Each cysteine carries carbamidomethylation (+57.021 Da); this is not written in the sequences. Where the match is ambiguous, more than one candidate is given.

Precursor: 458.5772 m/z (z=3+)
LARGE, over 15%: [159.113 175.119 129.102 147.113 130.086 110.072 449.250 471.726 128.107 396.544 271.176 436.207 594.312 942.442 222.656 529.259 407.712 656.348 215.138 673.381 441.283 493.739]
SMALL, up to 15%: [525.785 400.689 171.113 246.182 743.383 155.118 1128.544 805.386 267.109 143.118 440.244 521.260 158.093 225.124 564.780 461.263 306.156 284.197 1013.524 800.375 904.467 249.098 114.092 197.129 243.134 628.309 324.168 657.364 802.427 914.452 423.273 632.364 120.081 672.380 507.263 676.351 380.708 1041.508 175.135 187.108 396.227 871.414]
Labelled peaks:
y(1)+ +K 147.113
y(2)+ +V 246.182
y(3)++ +A 159.113
y(8)++ 461.263
y(9)++ +E 525.785
y(10)++ +H 594.312
y(10)+++ 396.544
b(2)+ +SV 187.108
b(3)+ +H 324.168
b(8)++ 493.739
b(9)++ +A 529.259
b(10)+ +A 1128.544
b(10)++ 564.780
y(1)-H2O+ 129.102
y(1)-NH3+ 130.086
b(3)-H2O+ 306.156
immonium H 110.072
immonium F 120.081
Peptide call: SVHETRFEAAVK
How sure: 99%
Other contenders: none
Calculated monoisotopic mass: 1372.7099 Da
Mass error: -0.1 ppm
Explained intensity: 46%
Bond coverage: 7 of 11
Protein: Acyl-CoA-binding domain-containing protein 5 (ACBD5, Q5T8D3)
Organism: Homo sapiens
Observed mass: 1372.710 Da
Stretches of unproven order: S1-V2, T5-E8

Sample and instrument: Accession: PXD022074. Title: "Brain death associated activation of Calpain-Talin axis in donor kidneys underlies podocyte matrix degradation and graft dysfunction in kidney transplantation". Sample from Homo sapiens. Conditions of this sample: run type: fraction series; material: kidney cortex biopsy, pooled; fraction: gel slice 12. The peptides come from proteins digested with trypsin. Acquisition instrument: Q Exactive HF.